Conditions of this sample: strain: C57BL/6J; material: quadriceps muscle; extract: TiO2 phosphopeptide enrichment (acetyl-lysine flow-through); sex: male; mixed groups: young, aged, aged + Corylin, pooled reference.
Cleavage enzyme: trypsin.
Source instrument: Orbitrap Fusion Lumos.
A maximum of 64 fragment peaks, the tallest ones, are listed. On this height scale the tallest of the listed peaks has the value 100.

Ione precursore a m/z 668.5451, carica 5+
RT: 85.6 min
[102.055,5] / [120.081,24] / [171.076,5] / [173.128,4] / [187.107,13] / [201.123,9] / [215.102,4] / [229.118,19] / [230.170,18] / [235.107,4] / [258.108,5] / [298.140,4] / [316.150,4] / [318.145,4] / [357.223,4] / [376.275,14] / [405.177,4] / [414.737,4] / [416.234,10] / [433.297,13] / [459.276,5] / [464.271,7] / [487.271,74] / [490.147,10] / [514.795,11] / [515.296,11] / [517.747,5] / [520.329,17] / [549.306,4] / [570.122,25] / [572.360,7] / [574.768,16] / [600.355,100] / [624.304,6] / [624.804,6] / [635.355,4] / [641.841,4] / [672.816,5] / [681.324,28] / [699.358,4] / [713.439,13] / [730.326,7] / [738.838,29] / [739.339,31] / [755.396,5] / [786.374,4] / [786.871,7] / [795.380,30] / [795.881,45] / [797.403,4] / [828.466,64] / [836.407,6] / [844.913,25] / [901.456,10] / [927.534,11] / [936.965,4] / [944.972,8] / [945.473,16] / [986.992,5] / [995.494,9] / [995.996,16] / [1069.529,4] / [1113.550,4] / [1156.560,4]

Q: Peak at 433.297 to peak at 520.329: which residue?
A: The difference is 87.032, which corresponds to serine (S), residue mass 87.032.

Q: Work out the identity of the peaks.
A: 376.275 = y1 | 433.297 = y2 | 520.329 = y3 | 635.355 = y4 | 517.747 = y6(2+) | 574.768 = y7(2+) | 624.304 = y8(2+) | 681.324 = y9(2+) | 738.838 = y10(2+) | 795.380 = y11(2+) | 844.913 = y12(2+) | 901.456 = y13(2+) | 944.972 = y14(2+) | 995.494 = y15(2+) | 416.234 = b2 | 487.271 = b3 | 600.355 = b4 | 713.439 = b5 | 828.466 = b6 | 927.534 = b7 | 672.816 = y9-17(2+) | 730.326 = y10-17(2+) | 786.374 = y11-18(2+) | 786.871 = y11-17(2+) | 836.407 = y12-17(2+) | 459.276 = a3 | 572.360 = a4 | 173.128 = internal VT-28 | 187.107 = internal DV-28 | 201.123 = internal VT | 215.102 = internal DV | 229.118 = internal ID | 235.107 = internal SF | 298.140 = internal DVT-18 | 316.150 = internal DVT | 120.081 = immonium F | 230.170 = whole tag | 624.804 = y8(2+) M+1 | 739.339 = y10(2+) M+1 | 795.881 = y11(2+) M+1 | 945.473 = y14(2+) M+1 | 995.996 = y15(2+) M+1

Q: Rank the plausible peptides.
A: (+229.16)-DAAIIDVTSSFTSLVLDNVNRY(+79.97)DSGK(+229.16)
How sure: 99%

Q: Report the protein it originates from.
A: Titin (Ttn, A2ASS6), residues 24774 to 24799; it is shared, with other genes numbering 1.

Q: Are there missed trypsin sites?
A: Missed after R21; count 1.

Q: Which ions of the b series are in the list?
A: b2, b3, b4, b5, b6 and b7.